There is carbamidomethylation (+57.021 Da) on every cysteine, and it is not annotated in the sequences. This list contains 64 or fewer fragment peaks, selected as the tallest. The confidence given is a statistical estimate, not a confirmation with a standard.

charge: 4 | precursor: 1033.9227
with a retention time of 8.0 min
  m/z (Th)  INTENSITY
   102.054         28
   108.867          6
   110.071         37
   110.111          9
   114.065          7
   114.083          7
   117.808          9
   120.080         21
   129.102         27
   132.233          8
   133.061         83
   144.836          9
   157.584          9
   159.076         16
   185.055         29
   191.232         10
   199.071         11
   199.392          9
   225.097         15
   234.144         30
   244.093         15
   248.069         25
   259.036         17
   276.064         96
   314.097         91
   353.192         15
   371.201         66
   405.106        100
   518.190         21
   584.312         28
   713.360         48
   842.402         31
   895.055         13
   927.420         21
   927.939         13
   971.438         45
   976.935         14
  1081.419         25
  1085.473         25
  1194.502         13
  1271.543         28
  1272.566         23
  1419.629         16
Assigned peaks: 234.144 [y2 +SK], 371.201 [y3 +H], 584.312 [y5 +NV], 713.360 [y6 +E], 842.402 [y7 +E], 971.438 [y8 +E], 1085.473 [y9 +N], 1271.543 [y11 +GE], 276.064 [b2 +DC], 405.106 [b3 +E], 518.190 [b4 +L], 129.102 [y1-H2O], 353.192 [y3-H2O], 248.069 [a2], 225.097 [internal HS], 244.093 [internal EN], 102.054 [E immonium], 110.071 [H immonium], 120.080 [F immonium]
Proposed peptide: DCELENQEAHEQDGNDELKDSEEFGENEEENVHSK, 90%
PTMs: only the fixed ones; Chemical formula: C165H246N48O75S; Calculated mass: 4131.6632 Da; Backbone bonds with an ion: 11 of 34; Neutral mass: 4131.662 Da; Order not fixed by the main ion series: D1-C2, E5-F24, G25-E26, N31-V32, S34-K35

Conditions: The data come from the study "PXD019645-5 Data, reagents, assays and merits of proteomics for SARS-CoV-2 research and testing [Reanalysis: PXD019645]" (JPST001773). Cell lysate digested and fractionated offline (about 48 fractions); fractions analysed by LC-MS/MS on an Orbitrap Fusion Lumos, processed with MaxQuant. The enzyme used for digestion was trypsin. Acquired on Orbitrap Fusion Lumos.